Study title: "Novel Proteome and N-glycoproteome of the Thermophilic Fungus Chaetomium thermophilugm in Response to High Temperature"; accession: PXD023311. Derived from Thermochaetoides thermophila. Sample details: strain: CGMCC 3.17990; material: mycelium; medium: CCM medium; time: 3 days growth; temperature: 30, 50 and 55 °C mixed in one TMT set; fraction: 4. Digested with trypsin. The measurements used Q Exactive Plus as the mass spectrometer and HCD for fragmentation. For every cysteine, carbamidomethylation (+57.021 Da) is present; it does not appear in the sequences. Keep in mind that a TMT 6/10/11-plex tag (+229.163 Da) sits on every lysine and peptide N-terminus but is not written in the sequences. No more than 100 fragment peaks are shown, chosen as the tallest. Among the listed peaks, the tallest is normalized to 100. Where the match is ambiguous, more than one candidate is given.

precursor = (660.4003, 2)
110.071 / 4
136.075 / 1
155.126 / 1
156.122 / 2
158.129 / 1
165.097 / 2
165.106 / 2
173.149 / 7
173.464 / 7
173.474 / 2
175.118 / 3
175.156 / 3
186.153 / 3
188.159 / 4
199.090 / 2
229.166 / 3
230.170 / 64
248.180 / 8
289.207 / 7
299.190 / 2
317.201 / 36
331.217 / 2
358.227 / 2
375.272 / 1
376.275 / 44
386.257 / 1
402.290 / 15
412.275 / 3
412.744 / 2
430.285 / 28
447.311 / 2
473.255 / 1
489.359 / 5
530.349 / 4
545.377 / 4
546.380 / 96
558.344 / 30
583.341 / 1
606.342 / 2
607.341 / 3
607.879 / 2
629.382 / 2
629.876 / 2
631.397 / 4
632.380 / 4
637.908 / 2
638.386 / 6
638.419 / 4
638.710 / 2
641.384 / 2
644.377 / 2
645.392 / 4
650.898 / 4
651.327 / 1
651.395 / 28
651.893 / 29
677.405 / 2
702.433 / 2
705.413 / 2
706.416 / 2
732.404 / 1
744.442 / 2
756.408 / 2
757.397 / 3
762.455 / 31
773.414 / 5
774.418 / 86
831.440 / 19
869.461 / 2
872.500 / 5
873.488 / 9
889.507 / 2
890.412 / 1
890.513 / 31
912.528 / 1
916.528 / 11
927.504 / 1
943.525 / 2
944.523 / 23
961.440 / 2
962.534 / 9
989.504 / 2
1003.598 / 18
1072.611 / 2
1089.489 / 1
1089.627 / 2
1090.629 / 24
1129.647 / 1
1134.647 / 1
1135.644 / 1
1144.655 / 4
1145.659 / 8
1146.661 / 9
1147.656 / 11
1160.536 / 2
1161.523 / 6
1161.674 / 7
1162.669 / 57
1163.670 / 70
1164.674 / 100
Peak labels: y(3) 546.380 | b(5) 774.418 | whole tag 230.170 | y(1) 376.275 | b(1) 317.201 | y(6) 890.513 | y(5) 762.455 | b(3) 558.344 | prec-NH3++ 651.893 | b(2) 430.285 | prec-H2O++ 651.395 | b(7) 944.523 | b(6) 831.440 | y(7) 1003.598 | a(2) 402.290 | a(7) 916.528 | y(6)-NH3 873.488 | a(1) 289.207 | y(2) 489.359 | y(6)-H2O 872.500 | a(3) 530.349 | b(2)-H2O 412.275 | b(5)-NH3 757.397 | b(4)-H2O 641.384 | b(5)-H2O 756.408 | y(4)-NH3 644.377 | y(5)-H2O 744.442 | b(7)-NH3 927.504
Top candidate: SIQTDGIK
Certainty: 99%
Also possible: none
Monoisotopic mass: 1318.7862 Da; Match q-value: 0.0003; Neutral mass: 1318.786 Da